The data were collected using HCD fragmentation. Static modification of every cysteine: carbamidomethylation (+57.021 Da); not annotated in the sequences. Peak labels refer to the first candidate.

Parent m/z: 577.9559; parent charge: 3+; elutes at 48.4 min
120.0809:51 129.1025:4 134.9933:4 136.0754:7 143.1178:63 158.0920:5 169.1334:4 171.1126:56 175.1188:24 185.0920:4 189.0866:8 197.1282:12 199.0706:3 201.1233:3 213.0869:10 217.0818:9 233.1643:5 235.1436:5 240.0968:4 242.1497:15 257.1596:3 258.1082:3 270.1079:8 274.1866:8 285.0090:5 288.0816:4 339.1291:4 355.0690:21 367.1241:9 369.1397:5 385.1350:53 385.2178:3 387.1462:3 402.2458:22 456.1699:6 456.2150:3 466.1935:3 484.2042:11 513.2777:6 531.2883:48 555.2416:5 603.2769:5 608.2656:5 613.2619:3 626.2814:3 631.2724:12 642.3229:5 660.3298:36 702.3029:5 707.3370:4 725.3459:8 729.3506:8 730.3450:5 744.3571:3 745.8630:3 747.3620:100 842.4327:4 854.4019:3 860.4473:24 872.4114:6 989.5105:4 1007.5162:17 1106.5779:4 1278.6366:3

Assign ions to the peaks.
y1+ +R 175.1188
y2+ +V 274.1866
y3+ +Q 402.2458
y4+ +E 531.2883
y5+ +E 660.3298
y6+ +S 747.3620
y7+ +L 860.4473
y8+ +F 1007.5162
y9+ +V 1106.5779
y11+ +GD 1278.6366
y13++ +PD 745.8630
b2+ +GL 171.1126
b3+ +A 242.1497
b7+ 626.2814
b8+ +V 725.3459
b9+ +F 872.4114
y1-NH3+ 158.0920
y2-NH3+ 257.1596
y3-NH3+ 385.2178
y4-H2O+ 513.2777
y5-H2O+ 642.3229
y6-H2O+ 729.3506
y7-H2O+ 842.4327
y8-H2O+ 989.5105
b7-H2O+ 608.2656
b8-H2O+ 707.3370
b9-H2O+ 854.4019
a2+ 143.1178
int. PD-CO 185.0920
int. SE-CO 189.0866
int. SE-H2O 199.0706
int. LS 201.1233
int. PD 213.0869
int. SE 217.0818
int. EQ-H2O 240.0968
int. EQ 258.1082
int. PDG 270.1079
int. DGD 288.0816
int. PDGD 385.1350
int. PDGDV 484.2042
int. PDGDVF 631.2724
F immonium 120.0809

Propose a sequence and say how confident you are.
  GLAPDGDVFLSEEQVR (confidence 0.99)

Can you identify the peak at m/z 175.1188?
Ion y1+ is the peak at m/z 175.1188: the last residue (R), charge 1+.